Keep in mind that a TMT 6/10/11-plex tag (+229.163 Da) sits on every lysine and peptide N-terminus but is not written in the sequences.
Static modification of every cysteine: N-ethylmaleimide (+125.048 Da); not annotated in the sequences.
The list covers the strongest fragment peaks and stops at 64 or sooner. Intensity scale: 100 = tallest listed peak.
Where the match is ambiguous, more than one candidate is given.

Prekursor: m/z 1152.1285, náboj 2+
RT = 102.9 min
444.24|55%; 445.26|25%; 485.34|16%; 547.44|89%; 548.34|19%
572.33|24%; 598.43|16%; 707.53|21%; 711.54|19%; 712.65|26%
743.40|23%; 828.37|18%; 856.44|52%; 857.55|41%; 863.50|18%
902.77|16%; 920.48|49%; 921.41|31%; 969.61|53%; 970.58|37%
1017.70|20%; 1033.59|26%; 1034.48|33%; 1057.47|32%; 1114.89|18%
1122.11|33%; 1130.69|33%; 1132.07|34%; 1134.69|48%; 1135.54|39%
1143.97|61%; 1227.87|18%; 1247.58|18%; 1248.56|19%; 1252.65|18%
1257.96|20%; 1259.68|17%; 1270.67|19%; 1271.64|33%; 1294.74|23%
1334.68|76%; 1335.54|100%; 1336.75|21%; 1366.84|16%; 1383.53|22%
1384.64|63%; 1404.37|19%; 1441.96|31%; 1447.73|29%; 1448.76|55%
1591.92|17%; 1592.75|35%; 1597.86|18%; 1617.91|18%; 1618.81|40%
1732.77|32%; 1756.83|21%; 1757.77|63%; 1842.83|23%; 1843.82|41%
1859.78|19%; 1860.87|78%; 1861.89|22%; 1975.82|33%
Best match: VDQNGIISTLLGSNDLTSAR
Estimated confidence: 99%
Lower-ranked matches: none
Modifications: only the fixed ones
Monoisotopic mass: 2302.2331 Da
Precursor error: +4.0 ppm
Cleavages seen: 11 of 19
Interpreted peaks: 547.44 -> y5, 863.50 -> y8, 920.48 -> y9, 1033.59 -> y10, 1247.58 -> y12, 1334.68 -> y13, 1447.73 -> y14, 1617.91 -> y16, 444.24 -> b2, 572.33 -> b3, 743.40 -> b5, 856.44 -> b6, 969.61 -> b7, 1270.67 -> b10, 1756.83 -> b15, 1252.65 -> b10-H2O, 1366.84 -> b11-NH3, 1143.97 -> parent-NH3²⁺, 548.34 -> y5 iso1, 921.41 -> y9 iso1, 970.58 -> b7 iso1

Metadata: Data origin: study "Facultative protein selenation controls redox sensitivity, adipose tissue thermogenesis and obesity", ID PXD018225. The origin of the sample is Mus musculus. Proteolysis was carried out with trypsin. The peptide ions were fragmented by CID; the mass spectrometer was LTQ Orbitrap Velos. Low-resolution MS/MS; allow 0.5 m/z on fragment masses.